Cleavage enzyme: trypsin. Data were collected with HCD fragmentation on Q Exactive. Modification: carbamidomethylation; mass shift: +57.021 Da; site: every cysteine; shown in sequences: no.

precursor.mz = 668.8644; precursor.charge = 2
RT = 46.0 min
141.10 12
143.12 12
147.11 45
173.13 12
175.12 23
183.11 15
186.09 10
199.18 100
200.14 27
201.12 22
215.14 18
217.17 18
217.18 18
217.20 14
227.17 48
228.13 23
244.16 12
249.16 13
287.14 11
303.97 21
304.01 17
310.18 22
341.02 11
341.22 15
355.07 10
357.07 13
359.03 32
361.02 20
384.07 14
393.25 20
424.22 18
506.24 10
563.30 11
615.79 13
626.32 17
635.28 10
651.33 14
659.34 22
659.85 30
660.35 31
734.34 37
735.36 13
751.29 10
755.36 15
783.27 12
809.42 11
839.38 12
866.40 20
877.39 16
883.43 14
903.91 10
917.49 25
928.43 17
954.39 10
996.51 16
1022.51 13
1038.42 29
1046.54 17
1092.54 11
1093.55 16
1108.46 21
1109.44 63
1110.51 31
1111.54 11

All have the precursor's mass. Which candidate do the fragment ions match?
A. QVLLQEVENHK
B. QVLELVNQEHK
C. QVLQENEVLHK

QVLLQEVENHK, candidate A. Count of matched b and y ions: 7 for A, 4 for B and 4 for C.

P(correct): 99%
Labelled peaks: {"147.11": "y1", "660.35": "precursor-NH3^2+", "659.85": "precursor-H2O^2+", "200.14": "a2", "228.13": "b2", "866.40": "y7-NH3", "626.32": "y5", "996.51": "y8", "755.36": "y6", "341.22": "b3", "883.43": "y7"}